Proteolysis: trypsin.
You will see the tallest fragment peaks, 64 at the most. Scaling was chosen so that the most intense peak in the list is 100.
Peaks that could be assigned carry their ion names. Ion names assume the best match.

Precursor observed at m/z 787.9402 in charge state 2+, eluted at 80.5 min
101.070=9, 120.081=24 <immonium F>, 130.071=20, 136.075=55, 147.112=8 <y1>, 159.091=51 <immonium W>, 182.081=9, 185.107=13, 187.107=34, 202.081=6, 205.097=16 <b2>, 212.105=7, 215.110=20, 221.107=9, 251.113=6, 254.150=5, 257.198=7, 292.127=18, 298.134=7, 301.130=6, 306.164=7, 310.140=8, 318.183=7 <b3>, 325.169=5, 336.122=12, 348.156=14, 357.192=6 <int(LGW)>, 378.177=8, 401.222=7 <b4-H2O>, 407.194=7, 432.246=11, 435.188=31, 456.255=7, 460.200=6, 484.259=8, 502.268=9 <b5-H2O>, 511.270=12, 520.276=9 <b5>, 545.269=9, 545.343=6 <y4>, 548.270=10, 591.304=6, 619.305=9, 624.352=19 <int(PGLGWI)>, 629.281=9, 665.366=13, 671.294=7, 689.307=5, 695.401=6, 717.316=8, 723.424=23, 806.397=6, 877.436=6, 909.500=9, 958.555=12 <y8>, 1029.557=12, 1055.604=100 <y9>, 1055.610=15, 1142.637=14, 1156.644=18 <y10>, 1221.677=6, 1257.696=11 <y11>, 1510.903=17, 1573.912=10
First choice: FGLTTPGLGWIVWK
Certainty: 0.99
Modified residues: none
Elemental formula: C79H115N17O17
Calculated monoisotopic mass: 1573.8657 Da
Backbone bonds with an ion: 7 of 13
Order taken from the database: F1-G2, G7-W10, I11-W13